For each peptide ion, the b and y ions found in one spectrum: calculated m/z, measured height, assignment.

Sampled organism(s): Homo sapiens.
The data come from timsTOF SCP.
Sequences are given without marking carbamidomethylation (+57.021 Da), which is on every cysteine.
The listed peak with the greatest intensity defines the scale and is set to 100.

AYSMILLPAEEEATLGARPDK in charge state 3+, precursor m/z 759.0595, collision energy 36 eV
322.1397	71	b3
359.1925	93	y3
429.2456	45	y8++
453.1802	89	b4
643.3522	62	y6
658.3281	100	y12++
742.3730	75	y14++
855.4570	52	y16++
857.4839	36	y8
1021.0353	34	y19++

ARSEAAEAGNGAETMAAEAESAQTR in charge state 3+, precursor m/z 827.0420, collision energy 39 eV
446.2120	50	y8++
515.2573	87	b5
715.3369	47	b7
762.3741	46	y7
794.8546	100	b17++
891.4166	51	y8
957.4385	45	b10
962.4537	66	y9

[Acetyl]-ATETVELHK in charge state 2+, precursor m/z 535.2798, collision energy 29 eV
397.2558	84	y3
526.2984	41	y4
625.3668	100	y5
673.3039	68	b6
726.4145	48	y6
855.4570	55	y7
923.4469	86	b8
956.5048	92	y8

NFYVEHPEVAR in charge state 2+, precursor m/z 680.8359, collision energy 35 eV
246.1561	29	y2
262.1186	49	b2
345.2245	44	y3
425.1819	80	b3
524.2504	58	b4
571.3198	100	y5
653.2930	19	b5
708.3787	99	y6
790.3519	39	b6
837.4213	58	y7
936.4897	34	y8
1099.5531	18	y9
1186.5527	8	b10
1246.6215	46	y10

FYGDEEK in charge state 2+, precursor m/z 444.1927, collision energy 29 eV
276.1554	21	y2
311.1390	14	b2
368.1605	14	b3
405.1980	27	y3
520.2249	19	y4
577.2464	100	y5
740.3098	24	y6

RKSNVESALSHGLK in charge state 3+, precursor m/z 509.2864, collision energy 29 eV
271.1583	97	y5++
372.2354	31	b3
406.7349	43	y8++
486.2783	90	b4
541.3093	100	y5
654.3933	75	y6
812.4625	65	y8
941.5051	53	y9

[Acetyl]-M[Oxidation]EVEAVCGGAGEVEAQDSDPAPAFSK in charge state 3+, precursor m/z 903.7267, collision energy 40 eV
234.1448	47	y2
319.0958	81	b2
381.2133	44	y3
418.1642	66	b3
547.2068	97	b4
549.3031	100	y5
581.7724	66	y11++
618.2440	75	b5
717.3124	42	b6
717.3930	23	y7
832.4199	66	y8
859.8970	61	y17++
919.4520	37	y9
934.3645	9	b8
991.3859	63	b9
996.9338	93	y20++
1034.4789	32	y10
1046.4680	62	y21++
1119.4446	25	b11
1233.5746	31	y12
1362.6172	34	y13

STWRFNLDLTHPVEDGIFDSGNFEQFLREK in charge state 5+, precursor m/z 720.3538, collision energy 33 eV
475.2587	100	y7++
634.3251	32	y10++
677.8411	73	y11++
692.4090	45	y5
735.3546	65	y12++
784.4044	52	b13++
792.3787	41	b6
808.8888	69	y13++
820.4676	66	y6
934.9500	88	b16++
949.5101	22	y7
1267.6429	6	y10

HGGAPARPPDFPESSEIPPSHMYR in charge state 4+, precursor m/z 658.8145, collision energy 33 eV
420.1990	86	b5
444.2133	53	y7++
491.2361	92	b6
552.2727	50	b11++
608.7926	100	y10++
647.3372	96	b7
790.3665	98	y6
873.4157	69	b17++
887.4193	72	y7